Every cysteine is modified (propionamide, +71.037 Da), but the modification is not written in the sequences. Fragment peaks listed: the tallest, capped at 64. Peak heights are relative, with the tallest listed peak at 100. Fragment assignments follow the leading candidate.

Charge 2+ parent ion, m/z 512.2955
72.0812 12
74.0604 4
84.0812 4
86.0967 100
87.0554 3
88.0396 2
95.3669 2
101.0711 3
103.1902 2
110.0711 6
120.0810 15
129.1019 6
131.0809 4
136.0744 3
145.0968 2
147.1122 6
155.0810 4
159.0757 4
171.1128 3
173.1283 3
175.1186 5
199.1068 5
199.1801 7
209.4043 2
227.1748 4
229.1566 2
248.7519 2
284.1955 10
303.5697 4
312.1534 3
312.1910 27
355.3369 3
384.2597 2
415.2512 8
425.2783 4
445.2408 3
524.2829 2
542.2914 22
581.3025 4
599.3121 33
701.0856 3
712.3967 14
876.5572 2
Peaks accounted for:
immonium L/I	86.0967
y7	599.3121
b3	312.1910
y6	542.2914
y8	712.3967
immonium V	72.0812
a3	284.1955
int(IL-28)	199.1801
y1-18	129.1019
y1	147.1122
b2	199.1068
int(GP)	155.0810
immonium K-17	84.0812
b4	425.2783
y7-18	581.3025
int(IL)	227.1748
y5	445.2408
a2	171.1128
y6-18	524.2829
Leading candidate: (+27.99)-AVILGPPGSGK
Posterior probability: 85%
Calculated monoisotopic mass: 1022.5760 Da; Precursor mass error: +0.4 ppm; Matched intensity: 75%; Bond coverage: 6 of 10; Organism: Bos taurus; Residues whose order the peaks leave open: A1-V2, P7-G10

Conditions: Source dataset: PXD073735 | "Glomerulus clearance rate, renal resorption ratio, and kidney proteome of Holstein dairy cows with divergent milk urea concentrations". Biological source: Bos taurus. Sample conditions: strain: German Holstein; material: kidney cortex and medulla; medium: total mixed ration, 15% crude protein. Digested with trypsin. Run on Q Exactive HF.